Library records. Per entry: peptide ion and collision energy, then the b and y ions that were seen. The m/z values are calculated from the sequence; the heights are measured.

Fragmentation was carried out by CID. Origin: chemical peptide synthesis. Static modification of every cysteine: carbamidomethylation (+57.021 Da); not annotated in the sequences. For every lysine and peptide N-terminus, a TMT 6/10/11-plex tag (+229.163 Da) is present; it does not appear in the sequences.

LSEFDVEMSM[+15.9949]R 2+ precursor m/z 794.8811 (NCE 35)
559.3289; 143 "b3+"
768.3379; 428 "y6+"
821.4243; 999 "b5+"
1049.5353; 428 "b7+"

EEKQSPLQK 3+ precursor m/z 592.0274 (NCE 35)
357.7392; 100 "y4++"
359.2128; 100 "b1+"
376.2757; 599 "y1+"
423.2603; 150 "b3++"
465.2845; 50 "y6++"
487.2896; 500 "b4++"
488.2554; 350 "b2+"
504.3343; 400 "y2+"
530.8056; 999 "b5++"
579.3320; 200 "b6++"
617.4184; 150 "y3+"
635.8740; 250 "b7++"
643.9135; 250 "y7++"
699.9033; 250 "b8++"
708.4348; 350 "y8++"
714.4711; 549 "y4+"
801.5032; 450 "y5+"
1060.6039; 50 "b5+"

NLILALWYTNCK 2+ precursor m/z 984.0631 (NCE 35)
344.2131; 220 "b1+"
376.2757; 170 "y1+"
457.2972; 440 "b2+"
536.3064; 120 "y2+"
570.3813; 689 "b3+"
607.3155; 20 "y7++"
650.3493; 170 "y3+"
683.4653; 619 "b4+"
699.3761; 30 "y9++"
751.3970; 380 "y4+"
754.5024; 949 "b5+"
755.9181; 420 "y10++"
812.4601; 20 "y11++"
867.5865; 869 "b6+"
914.4603; 699 "y5+"
1053.6658; 270 "b7+"
1100.5397; 999 "y6+"
1213.6237; 509 "y7+"
1216.7291; 150 "b8+"
1284.6608; 549 "y8+"
1317.7769; 60 "b9+"
1397.7449; 579 "y9+"
1431.8197; 40 "b10+"
1510.8290; 170 "y10+"
1591.8503; 30 "b11+"
1623.9130; 60 "y11+"

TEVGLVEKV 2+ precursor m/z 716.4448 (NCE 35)
331.2179; 130 "b1+"
460.2605; 689 "b2+"
475.3441; 539 "y2+"
486.8182; 50 "y7++"
551.3395; 10 "y8++"
559.3289; 420 "b3+"
604.3867; 440 "y3+"
616.3503; 350 "b4+"
657.9053; 999 "b8++"
703.4551; 360 "y4+"
729.4344; 390 "b5+"
816.5392; 190 "y5+"
828.5028; 400 "b6+"
873.5607; 909 "y6+"
957.5454; 490 "b7+"
972.6291; 569 "y7+"
1101.6716; 290 "y8+"